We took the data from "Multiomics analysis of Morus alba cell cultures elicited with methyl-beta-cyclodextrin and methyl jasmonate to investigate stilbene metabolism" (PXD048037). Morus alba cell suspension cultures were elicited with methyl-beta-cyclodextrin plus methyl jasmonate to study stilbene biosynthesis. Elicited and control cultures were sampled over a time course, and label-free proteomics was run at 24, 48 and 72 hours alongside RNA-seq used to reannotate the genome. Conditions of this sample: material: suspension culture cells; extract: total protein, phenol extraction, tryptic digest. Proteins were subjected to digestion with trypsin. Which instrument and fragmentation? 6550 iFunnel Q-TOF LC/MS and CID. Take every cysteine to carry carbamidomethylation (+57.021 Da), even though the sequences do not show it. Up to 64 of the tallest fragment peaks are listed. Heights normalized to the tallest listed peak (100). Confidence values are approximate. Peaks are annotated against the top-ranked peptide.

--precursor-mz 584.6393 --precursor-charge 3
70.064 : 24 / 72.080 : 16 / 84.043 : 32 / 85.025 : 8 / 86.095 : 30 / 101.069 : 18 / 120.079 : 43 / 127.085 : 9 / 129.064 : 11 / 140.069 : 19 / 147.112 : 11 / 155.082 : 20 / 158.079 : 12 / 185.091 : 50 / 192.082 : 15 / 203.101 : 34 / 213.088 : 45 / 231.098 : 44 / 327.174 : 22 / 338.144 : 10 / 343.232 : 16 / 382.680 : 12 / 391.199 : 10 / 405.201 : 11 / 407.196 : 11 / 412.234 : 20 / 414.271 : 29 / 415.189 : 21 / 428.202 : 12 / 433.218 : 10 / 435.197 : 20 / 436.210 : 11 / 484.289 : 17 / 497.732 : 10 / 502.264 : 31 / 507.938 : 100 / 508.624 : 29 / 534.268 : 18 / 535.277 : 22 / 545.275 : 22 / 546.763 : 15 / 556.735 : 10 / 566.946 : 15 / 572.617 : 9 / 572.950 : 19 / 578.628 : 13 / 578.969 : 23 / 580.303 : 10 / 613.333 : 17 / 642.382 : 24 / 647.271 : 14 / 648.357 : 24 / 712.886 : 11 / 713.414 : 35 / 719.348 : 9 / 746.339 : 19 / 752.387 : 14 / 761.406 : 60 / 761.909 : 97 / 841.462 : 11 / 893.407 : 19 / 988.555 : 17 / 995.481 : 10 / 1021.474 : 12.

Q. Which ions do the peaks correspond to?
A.
- y1, 147.112
- y4, 414.271
- y6, 642.382
- y7, 713.414
- y8, 841.462
- y9, 988.555
- y12^2, 648.357
- y13^2, 712.886
- y14^2, 761.406
- y14^3, 507.938
- b2, 231.098
- b7^2, 382.680
- y8-H2O^2, 412.234
- y14-H2O^2, 752.387
- b2-H2O, 213.088
- b6-H2O, 647.271
- b7-H2O, 746.339
- b8-H2O, 893.407
- b9-H2O, 1021.474
- b10-H2O^2, 546.763
- a2, 203.101
- precursor-H2O^3, 578.628
- precursor-NH3^3, 578.969
- int(PG-CO), 127.085
- int(PG), 155.082
- int(EAH), 338.144
- int(PEAH), 435.197
- int(PEAHV), 534.268
- P immonium, 70.064
- V immonium, 72.080
- E-H2O immonium, 84.043
- L/I immonium, 86.095
- Q immonium, 101.069
- F immonium, 120.079
- y14^2+i, 761.909

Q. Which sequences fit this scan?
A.
1) ETPEAHVFQADLPGLK, very high, 99%